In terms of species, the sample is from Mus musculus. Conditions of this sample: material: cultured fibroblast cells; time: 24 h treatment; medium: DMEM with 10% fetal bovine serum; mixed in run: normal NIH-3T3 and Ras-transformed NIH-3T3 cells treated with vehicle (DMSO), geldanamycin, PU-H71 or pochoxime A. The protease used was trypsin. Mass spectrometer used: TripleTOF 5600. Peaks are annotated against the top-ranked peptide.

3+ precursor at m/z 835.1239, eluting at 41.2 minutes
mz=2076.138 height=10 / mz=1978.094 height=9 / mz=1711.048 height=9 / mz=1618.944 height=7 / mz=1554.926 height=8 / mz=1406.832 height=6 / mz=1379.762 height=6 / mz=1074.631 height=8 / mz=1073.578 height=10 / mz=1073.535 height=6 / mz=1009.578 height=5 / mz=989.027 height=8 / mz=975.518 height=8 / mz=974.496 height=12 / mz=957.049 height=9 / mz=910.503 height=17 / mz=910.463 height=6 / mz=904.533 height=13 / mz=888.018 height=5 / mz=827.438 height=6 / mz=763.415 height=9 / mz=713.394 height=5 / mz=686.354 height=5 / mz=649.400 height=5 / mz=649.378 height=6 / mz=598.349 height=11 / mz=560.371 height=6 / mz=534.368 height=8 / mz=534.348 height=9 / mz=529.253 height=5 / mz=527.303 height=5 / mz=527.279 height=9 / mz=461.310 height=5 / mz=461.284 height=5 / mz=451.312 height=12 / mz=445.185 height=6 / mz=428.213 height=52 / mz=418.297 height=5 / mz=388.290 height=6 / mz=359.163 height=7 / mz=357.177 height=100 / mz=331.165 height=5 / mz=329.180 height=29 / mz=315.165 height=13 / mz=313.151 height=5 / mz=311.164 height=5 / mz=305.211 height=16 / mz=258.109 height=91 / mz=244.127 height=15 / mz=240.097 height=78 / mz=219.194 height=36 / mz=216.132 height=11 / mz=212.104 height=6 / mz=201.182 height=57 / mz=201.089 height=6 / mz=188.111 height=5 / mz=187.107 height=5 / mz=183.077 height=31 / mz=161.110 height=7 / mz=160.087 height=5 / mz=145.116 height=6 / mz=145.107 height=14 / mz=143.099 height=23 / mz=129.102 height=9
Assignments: 451.31 = y1 | 598.35 = y2 | 713.39 = y3 | 827.44 = y4 | 974.50 = y5 | 1073.58 = y6 | 1618.94 = y8 | 888.02 = y10^2+ | 2076.14 = y13 | 201.09 = b2 | 258.11 = b3 | 357.18 = b4 | 428.21 = b5 | 527.28 = b6 | 649.38 = y3-CH4SO | 183.08 = b2-H2O | 240.10 = b3-H2O | 329.18 = a4 | 187.11 = internal-VS | 244.13 = internal-SGV | 315.17 = internal-SGVA | 305.21 = intact tag
Sequences that fit:
* [Acetyl]-ASGVAVSDGVIK[iTRAQ8plex]VFNDM[Oxidation]K[iTRAQ8plex] (confidence 0.99)
Chemical formula: C96[13C]14H183N27[15N]2O34S | Precursor mass error: -4.6 ppm | Explained intensity: 57% | Backbone bonds with an ion: 13 of 17 | From protein: Cofilin-1 (Cfl1, P18760) | Taxon: Mus musculus | Neutral mass: 2502.350 Da | Order taken from the database: A1-S2, S7-D8, G9-V10, I11-K12